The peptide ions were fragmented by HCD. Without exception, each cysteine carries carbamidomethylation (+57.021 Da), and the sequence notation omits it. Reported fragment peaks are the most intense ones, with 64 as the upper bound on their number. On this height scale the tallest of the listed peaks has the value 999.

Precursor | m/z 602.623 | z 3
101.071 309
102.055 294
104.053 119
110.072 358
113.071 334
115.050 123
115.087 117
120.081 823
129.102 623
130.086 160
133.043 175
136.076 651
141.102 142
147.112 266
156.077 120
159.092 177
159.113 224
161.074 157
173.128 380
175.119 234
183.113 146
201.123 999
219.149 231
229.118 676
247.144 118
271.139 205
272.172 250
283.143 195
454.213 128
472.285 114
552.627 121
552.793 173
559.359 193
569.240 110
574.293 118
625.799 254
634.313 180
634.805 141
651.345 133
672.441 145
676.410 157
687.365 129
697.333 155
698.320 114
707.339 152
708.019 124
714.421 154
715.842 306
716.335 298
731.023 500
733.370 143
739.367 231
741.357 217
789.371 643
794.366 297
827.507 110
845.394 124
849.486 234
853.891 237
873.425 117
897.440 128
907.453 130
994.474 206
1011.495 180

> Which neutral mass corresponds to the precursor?
The neutral mass is 1804.847 Da, from (m/z − 1.00728) × 3.

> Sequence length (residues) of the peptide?
14 residues long.

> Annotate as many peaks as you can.
y1 +K	147.112
y3 +CF	454.213
y4 +D	569.240
y5 +K	697.333
y7 +SL	897.440
y8 +N	1011.495
y10++ +QQ	634.313
y11++ +Y	715.842
y12++ +F	789.371
y13++ +E	853.891
b2 +VE	229.118
y1-H2O	129.102
y1-NH3	130.086
y8-NH3	994.474
y10-NH3++	625.799
y11-NH3++	707.339
y13-NH3++	845.394
a2	201.123
imm Q	101.071
imm E	102.055
imm F	120.081
imm C(cam)	133.043
imm Y	136.076

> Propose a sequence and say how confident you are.
VEFYQQNSLKDCFK
P(correct): 0.99

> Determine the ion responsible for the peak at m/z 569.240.
Peak m/z 569.240 -> y4: the last 4 residues (DCFK), charge 1+.

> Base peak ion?
At m/z 201.123: a2, corresponding to the first 2 residues (VE), charge 1+, minus CO.